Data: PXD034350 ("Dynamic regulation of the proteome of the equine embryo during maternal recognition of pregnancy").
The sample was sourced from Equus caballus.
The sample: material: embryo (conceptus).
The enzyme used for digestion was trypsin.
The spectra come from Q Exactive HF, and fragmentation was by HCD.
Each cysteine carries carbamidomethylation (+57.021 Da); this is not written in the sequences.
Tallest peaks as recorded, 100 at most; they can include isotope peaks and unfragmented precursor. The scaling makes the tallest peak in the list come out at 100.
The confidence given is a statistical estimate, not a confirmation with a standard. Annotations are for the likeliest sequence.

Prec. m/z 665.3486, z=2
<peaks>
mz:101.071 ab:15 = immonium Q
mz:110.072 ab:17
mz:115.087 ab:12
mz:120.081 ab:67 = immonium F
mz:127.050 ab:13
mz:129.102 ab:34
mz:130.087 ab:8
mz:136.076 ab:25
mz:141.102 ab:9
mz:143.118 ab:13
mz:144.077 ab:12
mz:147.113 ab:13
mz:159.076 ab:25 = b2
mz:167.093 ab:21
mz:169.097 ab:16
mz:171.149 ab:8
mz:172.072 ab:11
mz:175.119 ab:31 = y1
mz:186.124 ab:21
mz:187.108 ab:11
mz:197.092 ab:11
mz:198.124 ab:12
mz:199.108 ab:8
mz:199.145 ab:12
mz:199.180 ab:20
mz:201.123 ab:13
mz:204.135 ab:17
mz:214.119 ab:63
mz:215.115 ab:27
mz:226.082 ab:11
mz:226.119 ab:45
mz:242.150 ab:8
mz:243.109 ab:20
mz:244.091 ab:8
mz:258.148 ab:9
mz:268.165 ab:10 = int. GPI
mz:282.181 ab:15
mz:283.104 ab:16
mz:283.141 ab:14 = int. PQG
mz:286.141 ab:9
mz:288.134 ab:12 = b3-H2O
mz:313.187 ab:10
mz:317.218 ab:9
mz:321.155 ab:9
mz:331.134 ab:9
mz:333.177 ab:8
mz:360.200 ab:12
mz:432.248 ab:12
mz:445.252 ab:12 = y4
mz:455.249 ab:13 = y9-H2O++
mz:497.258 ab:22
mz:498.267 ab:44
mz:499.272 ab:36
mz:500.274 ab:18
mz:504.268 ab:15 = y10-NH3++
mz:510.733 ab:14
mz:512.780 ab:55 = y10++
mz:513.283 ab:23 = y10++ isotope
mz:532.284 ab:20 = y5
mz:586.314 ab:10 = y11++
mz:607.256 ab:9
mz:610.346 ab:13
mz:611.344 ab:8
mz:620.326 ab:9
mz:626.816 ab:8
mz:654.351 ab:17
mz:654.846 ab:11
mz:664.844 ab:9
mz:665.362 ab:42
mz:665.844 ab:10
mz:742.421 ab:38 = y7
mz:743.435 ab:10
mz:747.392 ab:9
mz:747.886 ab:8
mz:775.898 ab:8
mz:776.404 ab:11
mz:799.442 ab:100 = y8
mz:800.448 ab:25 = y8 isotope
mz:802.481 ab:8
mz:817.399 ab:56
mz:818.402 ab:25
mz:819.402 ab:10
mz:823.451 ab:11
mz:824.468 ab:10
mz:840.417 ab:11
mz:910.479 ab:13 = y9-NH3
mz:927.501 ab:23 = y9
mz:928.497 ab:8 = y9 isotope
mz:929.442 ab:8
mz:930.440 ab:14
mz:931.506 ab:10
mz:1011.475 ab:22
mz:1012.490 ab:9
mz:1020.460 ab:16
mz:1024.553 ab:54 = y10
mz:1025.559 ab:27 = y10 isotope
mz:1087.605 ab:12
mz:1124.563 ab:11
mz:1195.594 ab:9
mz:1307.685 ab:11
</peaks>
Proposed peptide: ASFPQGPISGVNR
How sure: confident, 99%
Modifications: none; Molecular formula: C58H92N18O18; Monoisotopic mass: 1328.6837 Da; Neutral mass: 1328.683 Da; Order not shown by the fragments: A1-S2, P7-I8, G10-N12